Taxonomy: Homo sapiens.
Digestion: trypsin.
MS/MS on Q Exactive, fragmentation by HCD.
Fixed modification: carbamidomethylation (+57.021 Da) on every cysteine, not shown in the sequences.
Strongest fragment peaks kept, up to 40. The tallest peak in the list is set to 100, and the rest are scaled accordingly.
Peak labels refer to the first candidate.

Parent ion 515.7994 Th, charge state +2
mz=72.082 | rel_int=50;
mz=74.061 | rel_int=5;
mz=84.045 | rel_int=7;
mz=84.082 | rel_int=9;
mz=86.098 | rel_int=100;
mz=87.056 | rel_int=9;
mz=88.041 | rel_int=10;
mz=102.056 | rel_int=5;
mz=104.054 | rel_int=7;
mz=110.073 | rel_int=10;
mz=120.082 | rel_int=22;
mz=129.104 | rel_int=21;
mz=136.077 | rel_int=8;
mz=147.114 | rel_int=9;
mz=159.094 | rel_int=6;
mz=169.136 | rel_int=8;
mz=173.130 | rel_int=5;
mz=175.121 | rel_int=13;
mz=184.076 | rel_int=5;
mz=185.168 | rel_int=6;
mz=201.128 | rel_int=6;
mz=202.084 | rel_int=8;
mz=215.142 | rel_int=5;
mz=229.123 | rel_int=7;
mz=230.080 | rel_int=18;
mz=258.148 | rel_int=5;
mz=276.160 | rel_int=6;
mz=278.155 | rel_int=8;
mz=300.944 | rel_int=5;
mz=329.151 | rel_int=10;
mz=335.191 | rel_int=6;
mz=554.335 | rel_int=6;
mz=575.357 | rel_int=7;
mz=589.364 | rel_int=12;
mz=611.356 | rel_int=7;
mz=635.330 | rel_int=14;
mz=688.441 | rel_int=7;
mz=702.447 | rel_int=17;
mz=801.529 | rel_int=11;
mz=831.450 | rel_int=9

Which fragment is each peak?
72.082 imm(V); 84.045 imm(E-H2O); 84.082 imm(K-NH3); 86.098 imm(L/I); 87.056 a1; 88.041 imm(D); 102.056 imm(E); 129.104 y1-H2O; 147.114 y1; 173.130 LS-CO internal; 201.128 LS internal; 202.084 a2; 230.080 b2; 258.148 y2-H2O; 276.160 y2; 329.151 b3; 589.364 y5; 702.447 y6; 801.529 y7

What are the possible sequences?
NDVLSLLEK
Chance of being right: 0.99
Not ruled out: none found